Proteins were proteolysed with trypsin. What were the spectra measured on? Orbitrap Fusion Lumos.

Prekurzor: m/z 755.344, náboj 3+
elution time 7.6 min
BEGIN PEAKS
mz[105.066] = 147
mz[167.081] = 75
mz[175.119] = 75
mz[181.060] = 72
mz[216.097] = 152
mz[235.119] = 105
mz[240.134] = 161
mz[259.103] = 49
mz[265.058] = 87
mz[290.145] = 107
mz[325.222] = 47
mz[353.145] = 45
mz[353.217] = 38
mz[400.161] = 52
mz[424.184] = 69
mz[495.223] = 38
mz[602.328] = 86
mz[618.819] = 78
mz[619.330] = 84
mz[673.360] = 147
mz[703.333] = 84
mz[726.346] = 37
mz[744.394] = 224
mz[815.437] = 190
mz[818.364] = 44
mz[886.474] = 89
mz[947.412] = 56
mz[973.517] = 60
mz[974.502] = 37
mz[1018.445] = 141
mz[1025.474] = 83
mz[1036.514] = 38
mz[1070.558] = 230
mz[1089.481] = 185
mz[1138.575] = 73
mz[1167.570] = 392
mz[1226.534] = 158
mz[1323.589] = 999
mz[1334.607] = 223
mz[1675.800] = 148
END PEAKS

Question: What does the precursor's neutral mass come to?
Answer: Applying (m/z − 1.00728) × 3 yields 2263.010 Da.

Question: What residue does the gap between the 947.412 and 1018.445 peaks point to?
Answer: The distance between the peaks is 71.033, which fits the residue mass of alanine (A), 71.037.

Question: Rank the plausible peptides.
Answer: SQGDSNPAAIPHAAEDIQGDDR 99%

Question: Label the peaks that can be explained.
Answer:
mz,ion
175.119,y(1)
216.097,b(2)
235.119,PH internal
240.134,PAA internal
290.145,y(2)
353.217,PAAI internal
703.333,y(6)
818.364,y(7)
947.412,y(8)
1018.445,y(9)
1089.481,y(10)
1226.534,y(11)
1323.589,y(12)
1675.800,y(16)